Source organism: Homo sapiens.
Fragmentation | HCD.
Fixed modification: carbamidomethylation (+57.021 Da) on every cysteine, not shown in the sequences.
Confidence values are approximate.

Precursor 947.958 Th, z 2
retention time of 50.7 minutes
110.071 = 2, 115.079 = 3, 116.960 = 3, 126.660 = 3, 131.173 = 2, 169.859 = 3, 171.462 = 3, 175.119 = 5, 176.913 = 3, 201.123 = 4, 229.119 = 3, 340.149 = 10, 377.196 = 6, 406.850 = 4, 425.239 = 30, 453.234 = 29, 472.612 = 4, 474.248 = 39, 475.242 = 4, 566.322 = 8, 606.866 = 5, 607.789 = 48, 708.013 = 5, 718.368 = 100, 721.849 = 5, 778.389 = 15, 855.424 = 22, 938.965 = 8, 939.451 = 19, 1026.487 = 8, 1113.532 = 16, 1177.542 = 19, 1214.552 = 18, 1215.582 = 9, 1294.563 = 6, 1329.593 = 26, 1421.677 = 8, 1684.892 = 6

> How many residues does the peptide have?
17 residues.

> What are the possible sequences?
(-17.03)-QLDILDTSGNHPFPAMR
Estimated probability: 0.99

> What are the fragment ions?
- 175.12: y(1)+
- 377.20: y(3)+
- 474.25: y(4)+
- 718.37: y(6)+
- 855.42: y(7)+
- 1026.49: y(9)+
- 1113.53: y(10)+
- 1214.55: y(11)+
- 607.79: y(11)++
- 1329.59: y(12)+
- 721.85: y(13)++
- 778.39: y(14)++
- 340.15: b(3)+
- 453.23: b(4)+
- 566.32: b(5)+
- 1177.54: b(11)+
- 1421.68: b(13)+
- 425.24: a(4)+
- 938.97: precursor-H2O++
- 939.45: precursor-NH3++
- 201.12: internal-LD-CO
- 229.12: internal-LD
- 110.07: imm H